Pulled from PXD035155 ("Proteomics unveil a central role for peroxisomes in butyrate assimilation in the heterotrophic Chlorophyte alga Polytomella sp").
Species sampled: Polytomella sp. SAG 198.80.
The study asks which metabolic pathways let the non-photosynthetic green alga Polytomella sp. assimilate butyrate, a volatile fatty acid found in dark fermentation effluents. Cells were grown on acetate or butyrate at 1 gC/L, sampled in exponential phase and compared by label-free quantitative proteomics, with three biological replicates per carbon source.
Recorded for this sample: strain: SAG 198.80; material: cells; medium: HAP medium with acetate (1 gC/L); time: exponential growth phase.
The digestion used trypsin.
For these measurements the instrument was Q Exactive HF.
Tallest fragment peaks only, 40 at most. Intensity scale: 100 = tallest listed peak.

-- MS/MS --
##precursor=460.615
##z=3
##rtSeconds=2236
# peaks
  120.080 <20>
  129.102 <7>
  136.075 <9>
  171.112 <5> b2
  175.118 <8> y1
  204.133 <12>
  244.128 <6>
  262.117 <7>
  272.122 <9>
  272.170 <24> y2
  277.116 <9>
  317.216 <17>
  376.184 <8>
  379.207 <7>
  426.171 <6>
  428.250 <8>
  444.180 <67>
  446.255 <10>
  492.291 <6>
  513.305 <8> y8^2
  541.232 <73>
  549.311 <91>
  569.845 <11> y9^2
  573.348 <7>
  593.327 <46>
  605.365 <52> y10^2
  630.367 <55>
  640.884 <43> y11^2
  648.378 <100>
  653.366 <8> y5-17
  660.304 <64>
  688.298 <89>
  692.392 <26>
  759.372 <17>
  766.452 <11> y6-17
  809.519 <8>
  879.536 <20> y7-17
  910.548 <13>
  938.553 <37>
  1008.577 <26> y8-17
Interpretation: VAALEIILREPR, probability 99%
PTMs: none
Formula: C62H110N18O17
Share of listed intensity explained: 21%
Backbone bonds with an ion: 6 of 11
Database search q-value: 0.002
Stretches of unproven order: E5-E10
Likely also present: DRGDPFVFELGK (3+), giving 204.13 = y2 | 317.22 = y3 | 444.18 = b4 | 446.26 = y4 | 541.23 = b5 | 593.33 = y5 | 688.30 = b6 | 692.39 = y6